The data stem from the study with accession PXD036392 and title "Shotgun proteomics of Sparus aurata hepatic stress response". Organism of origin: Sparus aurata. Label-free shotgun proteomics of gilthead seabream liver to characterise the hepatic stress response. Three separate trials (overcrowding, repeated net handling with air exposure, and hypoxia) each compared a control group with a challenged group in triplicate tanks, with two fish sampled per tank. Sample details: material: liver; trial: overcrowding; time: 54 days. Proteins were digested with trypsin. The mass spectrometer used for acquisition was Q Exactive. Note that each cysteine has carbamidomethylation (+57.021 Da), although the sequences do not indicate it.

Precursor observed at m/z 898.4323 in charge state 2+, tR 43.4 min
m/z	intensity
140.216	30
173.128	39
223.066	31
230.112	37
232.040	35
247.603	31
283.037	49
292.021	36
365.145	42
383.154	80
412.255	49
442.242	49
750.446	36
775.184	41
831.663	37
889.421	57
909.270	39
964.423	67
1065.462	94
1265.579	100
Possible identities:
1. QTSTLSLTEENTETNK | 0.90
Calculated monoisotopic mass: 1794.8483 Da
Share of listed intensity explained: 36%
Backbone bonds with an ion: 4 of 15
Organism: Sparus aurata
Measured neutral mass: 1794.850 Da
Peak assignments:
- b2, 230.112
- prec-H2O^2, 889.421
- y8, 964.423
- y9, 1065.462
- y11, 1265.579